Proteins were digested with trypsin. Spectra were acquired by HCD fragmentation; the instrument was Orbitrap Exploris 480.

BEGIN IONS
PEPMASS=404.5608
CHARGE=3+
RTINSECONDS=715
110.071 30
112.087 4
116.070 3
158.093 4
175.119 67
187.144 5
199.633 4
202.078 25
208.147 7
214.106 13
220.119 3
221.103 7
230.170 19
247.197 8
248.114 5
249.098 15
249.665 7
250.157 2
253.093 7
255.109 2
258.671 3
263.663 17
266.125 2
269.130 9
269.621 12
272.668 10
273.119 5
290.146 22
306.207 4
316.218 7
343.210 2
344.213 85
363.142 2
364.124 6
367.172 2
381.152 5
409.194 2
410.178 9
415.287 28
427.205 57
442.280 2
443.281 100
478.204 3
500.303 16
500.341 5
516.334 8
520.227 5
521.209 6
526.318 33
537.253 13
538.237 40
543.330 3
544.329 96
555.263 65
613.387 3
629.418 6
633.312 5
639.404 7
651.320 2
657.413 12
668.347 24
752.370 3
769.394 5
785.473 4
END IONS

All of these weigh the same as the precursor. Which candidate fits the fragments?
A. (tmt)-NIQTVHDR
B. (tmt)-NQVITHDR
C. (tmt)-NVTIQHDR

The answer is C. Matched b and y fragment ions: 6 for A, 6 for B and 12 for C.

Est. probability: 99%
Explained peaks:
y1: 175.119
y2: 290.146
y3: 427.205
y3++: 214.106
y4: 555.263
y5: 668.347
y6: 769.394
b1: 344.213
b2: 443.281
b3: 544.329
b4: 657.413
b5: 785.473
y1-NH3: 158.093
y2-NH3: 273.119
y3-H2O: 409.194
y3-NH3: 410.178
y4-H2O: 537.253
y4-NH3: 538.237
y4-H2O++: 269.130
y4-NH3++: 269.621
y5-NH3: 651.320
y6-NH3: 752.370
b3-H2O: 526.318
b4-H2O: 639.404
a1: 316.218
a2: 415.287
a3: 516.334
a4: 629.418
internal HD: 253.093
internal QH: 266.125
internal QHD: 381.152
imm(H): 110.071
imm(R-NH3): 112.087
intact tag: 230.170